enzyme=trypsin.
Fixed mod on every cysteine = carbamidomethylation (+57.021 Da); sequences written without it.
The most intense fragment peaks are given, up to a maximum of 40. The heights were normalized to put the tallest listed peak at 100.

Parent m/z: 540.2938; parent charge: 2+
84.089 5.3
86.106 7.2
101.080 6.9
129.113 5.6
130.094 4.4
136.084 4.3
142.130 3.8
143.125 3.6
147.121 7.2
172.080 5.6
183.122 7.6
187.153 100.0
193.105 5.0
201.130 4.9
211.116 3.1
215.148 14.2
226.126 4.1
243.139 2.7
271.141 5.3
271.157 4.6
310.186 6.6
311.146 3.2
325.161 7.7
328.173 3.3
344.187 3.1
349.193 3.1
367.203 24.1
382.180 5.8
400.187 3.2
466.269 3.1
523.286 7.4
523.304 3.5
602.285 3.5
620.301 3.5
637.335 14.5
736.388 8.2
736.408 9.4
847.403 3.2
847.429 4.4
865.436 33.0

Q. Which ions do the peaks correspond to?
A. 367.203 (y3), 466.269 (y4), 523.286 (y5), 637.335 (y6), 736.408 (y7), 865.436 (y8), 344.187 (b3), 349.193 (y3-H2O), 620.301 (y6-NH3), 847.429 (y8-H2O), 271.141 (internal VNG), 400.187 (internal EVNG)

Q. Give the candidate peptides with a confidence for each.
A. {"TLEVNGVGYK": "confident"}

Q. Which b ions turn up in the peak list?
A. b3.

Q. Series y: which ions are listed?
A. y3, y4, y5, y6, y7 and y8.

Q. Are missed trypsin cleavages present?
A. None were missed.

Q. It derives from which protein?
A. Large ribosomal subunit protein uL6 (rplF, P56034, Helicobacter pylori), residues 86 to 95.